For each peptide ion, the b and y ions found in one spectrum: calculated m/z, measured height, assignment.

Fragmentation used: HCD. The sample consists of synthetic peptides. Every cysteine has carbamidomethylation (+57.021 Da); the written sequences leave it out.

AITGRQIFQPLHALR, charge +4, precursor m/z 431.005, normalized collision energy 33
175.119 140 = y1
185.128 180 = b2
248.653 300 = y4(2+)
288.203 60 = y2
305.195 30 = y5(2+)
343.198 40 = b4
353.722 250 = y6(2+)
359.240 280 = y3
460.274 20 = y11(3+)
479.281 100 = y12(3+)
496.299 779 = y4
512.963 250 = y13(3+)
516.300 30 = b14(3+)
550.658 10 = y14(3+)
609.383 200 = y5
627.357 20 = b6
706.436 999 = y6
718.418 30 = y12(2+)
768.942 30 = y13(2+)
773.946 50 = b14(2+)
834.494 70 = y7
981.563 20 = y8

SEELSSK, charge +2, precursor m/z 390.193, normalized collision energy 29
147.113 220 = y1
217.082 639 = b2
234.145 390 = y2
321.177 679 = y3
346.124 100 = b3
434.261 380 = y4
563.304 999 = y5
692.346 180 = y6

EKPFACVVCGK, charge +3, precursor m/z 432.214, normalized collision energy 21
147.113 50 = y1
204.134 60 = y2
232.120 110 = y4(2+)
258.145 10 = b2
281.655 50 = y5(2+)
287.155 10 = b5(2+)
361.670 190 = y6(2+)
364.165 300 = y3
367.171 40 = b6(2+)
397.188 30 = y7(2+)
416.705 20 = b7(2+)
463.233 999 = y4
502.266 20 = b4
519.249 130 = y9(2+)
562.302 599 = y5
573.303 70 = b5
583.296 30 = y10(2+)
722.332 180 = y6
733.334 70 = b6
793.370 20 = y7
832.402 20 = b7

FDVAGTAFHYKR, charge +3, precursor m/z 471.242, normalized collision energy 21
175.119 20 = y1
263.103 360 = b2
362.171 110 = b3
411.224 20 = y6(2+)
433.208 30 = b4
461.748 40 = y7(2+)
466.277 10 = y3
490.259 470 = y8(2+)
525.778 869 = y9(2+)
575.312 999 = y10(2+)
603.336 20 = y4
632.825 420 = y11(2+)
750.405 20 = y5

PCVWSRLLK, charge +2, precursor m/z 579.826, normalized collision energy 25
147.113 460 = y1
258.091 969 = b2
260.197 200 = y2
357.159 500 = b3
373.281 20 = y3
393.689 70 = b6(2+)
450.231 380 = b7(2+)
506.773 729 = b8(2+)
529.382 60 = y4
531.300 759 = y8(2+)
543.238 80 = b4
616.414 290 = y5
786.372 80 = b6
802.493 919 = y6
899.456 180 = b7
901.562 999 = y7
1012.540 559 = b8
1061.592 370 = y8

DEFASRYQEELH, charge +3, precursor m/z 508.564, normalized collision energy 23
156.077 50 = y1
245.077 330 = b2
269.161 20 = y2
392.145 50 = b3
463.182 10 = b4
487.738 20 = y7(2+)
527.246 20 = y4
531.254 190 = y8(2+)
566.773 470 = y9(2+)
640.307 999 = y10(2+)

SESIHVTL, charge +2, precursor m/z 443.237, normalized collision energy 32
132.102 440 = y1
217.082 999 = b2
233.150 400 = y2
277.632 60 = b5(2+)
304.114 100 = b3
327.166 20 = b6(2+)
332.218 30 = y3
469.277 509 = y4
554.257 430 = b5
582.361 30 = y5
653.325 160 = b6
669.393 430 = y6
754.373 70 = b7
798.436 60 = y7

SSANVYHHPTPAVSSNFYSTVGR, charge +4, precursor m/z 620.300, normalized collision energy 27
175.071 20 = b2
175.119 20 = y1
232.140 70 = y2
260.148 20 = y5(2+)
331.209 110 = y3
341.680 50 = y6(2+)
415.214 20 = y7(2+)
432.257 230 = y4
459.220 20 = b5
483.569 30 = b14(3+)
519.289 999 = y5
547.754 40 = b10(2+)
596.281 30 = b11(2+)
599.617 60 = b17(3+)
631.799 170 = b12(2+)
681.333 320 = b13(2+)
682.352 639 = y6
724.849 210 = b14(2+)
768.365 140 = b15(2+)
825.387 779 = b16(2+)
829.420 90 = y7
896.401 40 = b8
898.921 370 = b17(2+)
1094.501 40 = b10

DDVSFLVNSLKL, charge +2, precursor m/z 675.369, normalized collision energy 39
132.102 40 = y1
231.061 999 = b2
260.197 659 = y2
330.130 270 = b3
373.281 100 = y3
417.162 140 = b4
460.313 150 = y4
560.342 20 = y10(2+)
564.230 30 = b5
574.356 270 = y5
673.424 220 = y6
677.314 30 = b6
786.508 150 = y7
933.577 90 = y8
1020.609 180 = y9
1119.677 10 = y10